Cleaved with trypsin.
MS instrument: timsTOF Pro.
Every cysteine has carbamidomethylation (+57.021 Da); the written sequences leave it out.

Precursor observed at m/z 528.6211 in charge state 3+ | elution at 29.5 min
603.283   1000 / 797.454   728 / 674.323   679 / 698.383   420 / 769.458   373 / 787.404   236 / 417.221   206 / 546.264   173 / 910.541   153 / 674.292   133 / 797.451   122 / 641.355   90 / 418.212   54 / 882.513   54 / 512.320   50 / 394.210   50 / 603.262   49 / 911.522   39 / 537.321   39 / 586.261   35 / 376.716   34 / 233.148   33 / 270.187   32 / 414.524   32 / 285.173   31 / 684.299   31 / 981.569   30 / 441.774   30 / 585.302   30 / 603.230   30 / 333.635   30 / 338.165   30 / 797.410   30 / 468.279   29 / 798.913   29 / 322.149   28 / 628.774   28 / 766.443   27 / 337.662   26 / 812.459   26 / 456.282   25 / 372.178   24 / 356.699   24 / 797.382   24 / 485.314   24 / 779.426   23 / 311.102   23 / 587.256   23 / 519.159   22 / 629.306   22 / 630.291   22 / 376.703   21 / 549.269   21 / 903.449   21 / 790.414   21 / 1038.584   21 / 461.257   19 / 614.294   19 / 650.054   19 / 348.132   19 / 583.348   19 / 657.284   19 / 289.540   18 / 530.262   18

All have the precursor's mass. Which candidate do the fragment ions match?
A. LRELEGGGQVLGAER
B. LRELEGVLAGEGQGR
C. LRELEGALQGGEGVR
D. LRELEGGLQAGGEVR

B, which is LRELEGVLAGEGQGR. Count of matched b and y ions: 3 for A, 14 for B, 4 for C and 3 for D.

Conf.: 99%
Fragment assignments: [(337.66, "y7 2+"), (372.18, "int(ELE)"), (394.21, "y8 2+"), (417.22, "y4"), (512.32, "b4"), (546.26, "y5"), (586.26, "y6-NH3"), (603.28, "y6"), (641.36, "b5"), (657.28, "y7-NH3"), (674.32, "y7"), (698.38, "b6"), (769.46, "a7"), (787.40, "y8"), (797.45, "b7"), (910.54, "b8"), (981.57, "b9"), (1038.58, "b10")]